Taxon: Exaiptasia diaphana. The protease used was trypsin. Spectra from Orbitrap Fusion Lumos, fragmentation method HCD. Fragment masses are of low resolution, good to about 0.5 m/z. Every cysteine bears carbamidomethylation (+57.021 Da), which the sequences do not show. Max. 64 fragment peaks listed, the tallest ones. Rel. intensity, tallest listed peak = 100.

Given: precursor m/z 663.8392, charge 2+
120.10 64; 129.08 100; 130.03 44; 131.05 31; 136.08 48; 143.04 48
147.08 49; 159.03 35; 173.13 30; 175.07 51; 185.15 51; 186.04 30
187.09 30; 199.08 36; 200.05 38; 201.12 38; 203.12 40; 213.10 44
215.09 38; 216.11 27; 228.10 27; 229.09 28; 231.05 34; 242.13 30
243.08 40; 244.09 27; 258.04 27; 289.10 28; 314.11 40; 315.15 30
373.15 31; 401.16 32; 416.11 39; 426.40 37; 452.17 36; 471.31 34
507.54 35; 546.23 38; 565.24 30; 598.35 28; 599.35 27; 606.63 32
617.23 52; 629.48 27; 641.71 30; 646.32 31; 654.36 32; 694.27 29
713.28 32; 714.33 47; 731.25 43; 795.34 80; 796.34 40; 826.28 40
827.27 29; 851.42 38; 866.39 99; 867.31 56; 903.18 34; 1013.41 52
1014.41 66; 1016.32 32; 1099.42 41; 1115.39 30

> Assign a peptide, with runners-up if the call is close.
AAGNFATEIYAAK
Assignment confidence: high, 99%

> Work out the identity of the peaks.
[(147.08, "y1"), (289.10, "y3"), (452.17, "y4"), (565.24, "y5"), (694.27, "y6"), (795.34, "y7"), (866.39, "y8"), (1013.41, "y9"), (143.04, "b2"), (200.05, "b3"), (314.11, "b4"), (129.08, "y1-H2O"), (120.10, "imm. F"), (136.08, "imm. Y"), (796.34, "y7 isotope"), (867.31, "y8 isotope")]

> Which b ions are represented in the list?
b2, b3 and b4.

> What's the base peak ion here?
m/z 129.08 corresponds to y1-H2O, i.e. the last residue (K), charge 1+ after loss of water.

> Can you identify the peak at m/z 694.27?
The peak at m/z 694.27 is the ion y6, which here means the last 6 residues (EIYAAK), charge 1+.

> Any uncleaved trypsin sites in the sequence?
Count: 0.